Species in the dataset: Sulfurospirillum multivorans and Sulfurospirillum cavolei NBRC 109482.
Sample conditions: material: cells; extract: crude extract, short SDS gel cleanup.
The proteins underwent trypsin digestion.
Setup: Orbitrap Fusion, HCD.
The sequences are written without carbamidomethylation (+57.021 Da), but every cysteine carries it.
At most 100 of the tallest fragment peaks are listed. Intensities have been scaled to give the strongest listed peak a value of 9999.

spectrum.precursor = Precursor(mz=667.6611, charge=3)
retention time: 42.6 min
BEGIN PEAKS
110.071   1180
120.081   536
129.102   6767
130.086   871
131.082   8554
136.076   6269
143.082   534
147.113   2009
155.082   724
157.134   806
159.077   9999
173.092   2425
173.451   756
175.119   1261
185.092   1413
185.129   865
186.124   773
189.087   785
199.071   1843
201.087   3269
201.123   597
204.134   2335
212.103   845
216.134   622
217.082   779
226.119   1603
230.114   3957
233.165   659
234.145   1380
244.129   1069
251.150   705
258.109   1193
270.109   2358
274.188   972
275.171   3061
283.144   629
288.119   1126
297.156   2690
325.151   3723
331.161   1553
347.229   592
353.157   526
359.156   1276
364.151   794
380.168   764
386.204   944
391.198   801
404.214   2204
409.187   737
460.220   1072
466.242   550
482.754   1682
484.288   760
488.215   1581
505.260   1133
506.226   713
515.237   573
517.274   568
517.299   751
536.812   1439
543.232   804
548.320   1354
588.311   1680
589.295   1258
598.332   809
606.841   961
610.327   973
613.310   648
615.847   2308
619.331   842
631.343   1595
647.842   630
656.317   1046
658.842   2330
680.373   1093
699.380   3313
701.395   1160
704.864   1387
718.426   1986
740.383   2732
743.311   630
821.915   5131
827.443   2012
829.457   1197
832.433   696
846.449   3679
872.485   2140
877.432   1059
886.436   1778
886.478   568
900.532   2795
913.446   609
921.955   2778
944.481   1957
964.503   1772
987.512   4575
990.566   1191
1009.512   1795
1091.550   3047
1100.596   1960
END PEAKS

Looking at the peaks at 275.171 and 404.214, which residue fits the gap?
The separation is 129.043, consistent with glutamate (E) at residue mass 129.043.

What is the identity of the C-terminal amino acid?
Lysine, written K.

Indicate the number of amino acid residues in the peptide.
Residues: 20.

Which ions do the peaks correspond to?
| m/z | ion |
|---|---|
| 147.113 | y(1) |
| 204.134 | y(2) |
| 275.171 | y(3) |
| 404.214 | y(4) |
| 517.299 | y(5) |
| 631.343 | y(6) |
| 872.485 | y(9) |
| 987.512 | y(10) |
| 1100.596 | y(11) |
| 619.331 | y(12) 2+ |
| 647.842 | y(13) 2+ |
| 704.864 | y(14) 2+ |
| 740.383 | y(15) 2+ |
| 821.915 | y(16) 2+ |
| 886.436 | y(17) 2+ |
| 921.955 | y(18) 2+ |
| 159.077 | b(2) |
| 230.114 | b(3) |
| 359.156 | b(4) |
| 129.102 | y(1)-H2O |
| 130.086 | y(1)-NH3 |
| 186.124 | y(2)-H2O |
| 386.204 | y(4)-H2O |
| 610.327 | y(12)-H2O 2+ |
| 877.432 | y(17)-H2O 2+ |
| 913.446 | y(18)-NH3 2+ |
| 212.103 | b(3)-H2O |
| 131.082 | a(2) |
| 331.161 | a(4) |
| 143.082 | internal AA |
| 157.134 | internal AI-CO |
| 173.092 | internal AE-CO |
| 185.129 | internal AI |
| 201.087 | internal AE |
| 251.150 | internal HI |
| 258.109 | internal EAG |
| 364.151 | internal AEY |
| 380.168 | internal ANGH |
| 110.071 | immonium H |
| 136.076 | immonium Y |

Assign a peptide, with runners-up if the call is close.
SAAEYANGHIN(+0.98)GAINIEAGK
Match confidence: 99%

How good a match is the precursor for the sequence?
Theoretical m/z = 667.6606, thus error = +0.8 ppm.

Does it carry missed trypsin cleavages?
No missed sites.

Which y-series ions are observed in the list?
y1, y2, y3, y4, y5, y6, y9, y10, y11, y12, y13, y14, y15, y16, y17 and y18.